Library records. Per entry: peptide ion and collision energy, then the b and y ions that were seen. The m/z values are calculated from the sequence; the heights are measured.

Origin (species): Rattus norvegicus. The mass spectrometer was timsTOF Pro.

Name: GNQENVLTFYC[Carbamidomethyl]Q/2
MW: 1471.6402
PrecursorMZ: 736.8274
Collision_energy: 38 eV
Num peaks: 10
307.107 100 y2
429.173 85 b4
470.170 48 y3
543.216 51 b5
642.284 48 b6
718.286 49 y5
755.368 63 b7
831.371 46 y6
856.416 25 b8
1166.548 11 b10

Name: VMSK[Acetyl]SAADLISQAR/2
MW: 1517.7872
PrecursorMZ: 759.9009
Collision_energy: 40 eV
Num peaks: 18
318.148 34 b3
374.215 30 y3
461.247 67 y4
488.254 41 b4
574.331 51 y5
575.286 17 b5
646.323 17 b6
687.415 35 y6
717.360 24 b7
802.442 41 y7
832.387 17 b8
873.479 41 y8
944.516 61 y9
945.471 19 b9
1031.548 100 y10
1058.555 7 b10
1201.654 18 y11
1288.686 4 y12

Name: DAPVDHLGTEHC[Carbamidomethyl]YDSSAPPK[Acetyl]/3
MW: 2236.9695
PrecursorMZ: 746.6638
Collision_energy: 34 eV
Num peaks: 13
533.729 100 y9^2+
586.770 39 b11^2+
666.780 95 y11^2+
666.786 69 b12^2+
717.304 55 y12^2+
748.317 81 b13^2+
748.362 53 b7
805.831 32 b14^2+
906.420 67 y8
906.432 9 b9
1066.451 35 y9
1172.533 14 b11
1332.564 17 b12

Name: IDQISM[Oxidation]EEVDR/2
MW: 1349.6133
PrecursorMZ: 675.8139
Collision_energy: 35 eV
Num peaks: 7
357.177 66 b3
518.257 100 y4
794.335 55 y6
881.367 66 y7
962.414 56 b8
994.451 41 y8
1122.510 38 y9

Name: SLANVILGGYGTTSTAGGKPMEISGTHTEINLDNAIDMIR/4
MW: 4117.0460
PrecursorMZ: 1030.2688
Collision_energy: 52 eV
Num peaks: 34
272.160 22 b3
386.203 53 b4
485.272 100 b5
534.270 28 y4
598.356 84 b6
644.340 27 y11^2+
647.354 13 y5
711.440 46 b7
759.385 36 y13^2+
768.461 14 b8
825.483 7 b9
827.914 40 y14^2+
832.435 32 y7
874.963 27 b19^2+
878.438 14 y15^2+
906.949 40 y16^2+
947.461 28 y8
950.465 27 y17^2+
989.009 37 b21^2+
1007.007 22 y18^2+
1060.546 17 y9
1071.528 23 y19^2+
1137.049 33 y20^2+
1174.589 74 y10
1185.575 20 y21^2+
1232.623 19 b26^2+
1249.623 10 y22^2+
1278.133 16 y23^2+
1287.673 17 y11
1306.644 31 y24^2+
1342.163 17 y25^2+
1392.686 22 y26^2+
1416.715 8 y12
1517.763 18 y13

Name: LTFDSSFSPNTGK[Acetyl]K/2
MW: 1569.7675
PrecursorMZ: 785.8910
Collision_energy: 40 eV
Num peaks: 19
215.139 28 b2
317.218 33 y2
362.207 20 b3
374.240 40 y3
475.287 38 y4
477.234 54 b4
564.266 39 b5
589.330 18 y5
651.298 19 b6
686.383 100 y6
773.415 89 y7
798.367 17 b7
885.399 35 b8
920.484 54 y8
1007.516 61 y9
1094.548 39 y10
1209.575 24 y11
1356.643 49 y12
1424.669 13 b13

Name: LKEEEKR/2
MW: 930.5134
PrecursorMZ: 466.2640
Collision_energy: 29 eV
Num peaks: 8
303.214 28 y2
371.229 5 b3
432.257 21 y3
500.271 19 b4
561.299 25 y4
690.342 100 y5
757.409 16 b6
818.437 17 y6

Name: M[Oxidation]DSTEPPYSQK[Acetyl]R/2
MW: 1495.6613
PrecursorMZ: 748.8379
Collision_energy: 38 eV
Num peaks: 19
263.070 18 b2
345.224 7 y2
350.102 16 b3
451.149 9 b4
473.283 10 y3
560.315 21 y4
580.192 38 b5
677.245 8 b6
723.378 14 y5
774.297 4 b7
820.431 18 y6
917.484 100 y7
937.361 6 b8
1046.526 16 y8
1147.574 3 y9
1152.451 8 b10
1234.606 13 y10
1322.557 5 b11
1349.633 5 y11

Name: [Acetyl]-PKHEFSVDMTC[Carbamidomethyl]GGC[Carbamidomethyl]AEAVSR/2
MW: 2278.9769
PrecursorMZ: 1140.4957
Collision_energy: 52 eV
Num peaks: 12
405.224 100 b3
534.267 54 b4
561.299 70 y5
681.336 93 b5
768.367 40 b6
849.388 13 y8
867.436 44 b7
906.410 62 y9
982.463 54 b8
1066.440 39 y10
1298.529 22 y12
1413.556 23 y13

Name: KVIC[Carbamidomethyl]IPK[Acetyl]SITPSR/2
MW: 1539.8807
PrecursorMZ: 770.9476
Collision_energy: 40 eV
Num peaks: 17
341.255 27 b3
359.204 26 y3
460.251 49 y4
501.285 79 b4
573.336 29 y5
614.369 70 b5
660.367 25 y6
711.422 28 b6
830.473 22 y7
881.528 18 b7
927.526 100 y8
968.560 11 b8
1040.610 23 y9
1182.692 23 b10
1200.641 21 y10
1313.725 20 y11
1412.793 10 y12

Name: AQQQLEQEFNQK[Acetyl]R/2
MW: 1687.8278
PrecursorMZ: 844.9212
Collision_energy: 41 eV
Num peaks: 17
345.224 48 y2
456.220 67 b4
473.283 71 y3
569.304 100 b5
587.326 71 y4
698.347 47 b6
734.394 60 y5
826.405 29 b7
863.437 44 y6
955.448 68 b8
991.496 48 y7
1102.516 27 b9
1120.538 52 y8
1233.622 27 y9
1344.618 48 b11
1361.681 57 y10
1489.739 43 y11

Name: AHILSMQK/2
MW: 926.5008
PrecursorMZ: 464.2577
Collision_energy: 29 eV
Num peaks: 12
209.103 100 b2
275.171 50 y2
322.187 40 b3
406.212 25 y3
435.271 33 b4
493.244 55 y4
522.303 33 b5
606.328 56 y5
653.344 56 b6
719.412 89 y6
781.403 21 b7
856.471 23 y7

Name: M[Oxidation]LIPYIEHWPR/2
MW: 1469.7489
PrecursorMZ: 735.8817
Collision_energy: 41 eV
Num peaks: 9
261.127 100 b2
374.211 56 b3
458.251 85 y3
595.310 42 y4
724.353 21 y5
837.437 40 y6
1000.500 65 y7
1097.553 88 y8
1210.637 18 y9